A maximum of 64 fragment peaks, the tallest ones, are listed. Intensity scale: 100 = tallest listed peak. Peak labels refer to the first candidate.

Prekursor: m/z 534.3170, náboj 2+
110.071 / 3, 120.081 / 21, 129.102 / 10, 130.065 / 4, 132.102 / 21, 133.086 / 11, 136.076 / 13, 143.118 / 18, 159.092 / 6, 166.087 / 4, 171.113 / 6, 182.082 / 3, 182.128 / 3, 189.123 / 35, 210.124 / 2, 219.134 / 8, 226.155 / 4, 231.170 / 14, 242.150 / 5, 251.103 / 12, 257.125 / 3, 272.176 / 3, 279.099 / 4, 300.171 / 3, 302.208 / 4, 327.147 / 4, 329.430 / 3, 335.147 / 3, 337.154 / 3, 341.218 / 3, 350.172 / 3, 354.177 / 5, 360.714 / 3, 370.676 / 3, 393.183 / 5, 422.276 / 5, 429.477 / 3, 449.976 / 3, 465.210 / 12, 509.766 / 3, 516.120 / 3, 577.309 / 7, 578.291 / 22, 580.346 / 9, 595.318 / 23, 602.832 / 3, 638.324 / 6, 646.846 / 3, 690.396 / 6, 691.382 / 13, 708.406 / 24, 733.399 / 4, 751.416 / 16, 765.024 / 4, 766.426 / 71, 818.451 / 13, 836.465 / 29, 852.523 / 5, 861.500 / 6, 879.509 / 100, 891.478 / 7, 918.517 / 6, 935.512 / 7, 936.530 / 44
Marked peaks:
132.102	y1 +L
189.123	y2 +G
302.208	y3 +L
226.155	b2 +KP
422.276	b4 +PV
580.346	b6 +GT
766.426	b7 +W
879.509	b8 +L
936.530	b9 +G
171.113	y2-H2O
861.500	b8-H2O
918.517	b9-H2O
272.176	int(WL-CO)
300.171	int(WL)
159.092	immonium W
First choice: KPPVGTWLGL
Chance of being right: 99%
Modifications: none
Protein: SAM and SH3 domain-containing protein 3 (SASH3, O75995)
Protein positions: 207-216
Species: Homo sapiens

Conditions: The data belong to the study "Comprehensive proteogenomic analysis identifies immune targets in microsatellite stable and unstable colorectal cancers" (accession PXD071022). organism=Homo sapiens. The sample: material: primary tumor tissue (colon); clinical group: mucinous adenocarcinoma; extract: HLA class I peptides (W6/32 immunoprecipitation). The workflow contained no protease digestion step. For these measurements the instrument was Orbitrap Ascend.